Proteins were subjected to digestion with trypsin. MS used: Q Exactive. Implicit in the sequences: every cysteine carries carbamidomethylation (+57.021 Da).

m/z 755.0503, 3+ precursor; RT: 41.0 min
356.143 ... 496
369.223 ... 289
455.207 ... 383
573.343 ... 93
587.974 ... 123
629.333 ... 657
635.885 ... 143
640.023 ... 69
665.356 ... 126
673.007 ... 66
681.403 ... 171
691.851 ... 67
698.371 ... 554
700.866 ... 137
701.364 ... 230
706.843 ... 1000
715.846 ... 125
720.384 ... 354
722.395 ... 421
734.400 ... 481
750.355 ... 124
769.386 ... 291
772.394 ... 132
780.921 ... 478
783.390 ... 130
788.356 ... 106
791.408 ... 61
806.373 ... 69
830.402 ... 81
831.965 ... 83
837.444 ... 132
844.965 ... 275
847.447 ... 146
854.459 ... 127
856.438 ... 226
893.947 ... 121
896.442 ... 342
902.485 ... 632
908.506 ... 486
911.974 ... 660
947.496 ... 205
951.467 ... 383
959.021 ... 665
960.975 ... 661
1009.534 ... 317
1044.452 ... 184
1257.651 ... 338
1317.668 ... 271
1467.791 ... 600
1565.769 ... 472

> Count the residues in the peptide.
19 amino acid residues.

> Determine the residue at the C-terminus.
K, lysine.

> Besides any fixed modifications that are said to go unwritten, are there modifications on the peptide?
Yes, the peptide is modified: phosphorylation on S11.

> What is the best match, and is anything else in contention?
1. TFLDKDAQRLS[+79.9663]PIPEEVPK, 99%

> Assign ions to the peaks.
356.143: internal PEE | 629.333: b11-H3PO4++ | 698.371: y6+ | 722.395: precursor-H3PO4+++ | 734.400: b13-H3PO4++ | 772.394: y13++ | 780.921: y14-H3PO4++ | 783.390: b13++ | 791.408: b7+ | 844.965: y15-H3PO4++ | 847.447: b15-H3PO4++ | 893.947: y15++ | 896.442: b15++ | 902.485: y16-H3PO4++ | 908.506: y8+ | 911.974: b16-H3PO4++ | 951.467: y16++ | 959.021: y17-H3PO4++ | 960.975: b16++ | 1257.651: b11-H3PO4+ | 1467.791: b13-H3PO4+ | 1565.769: b13+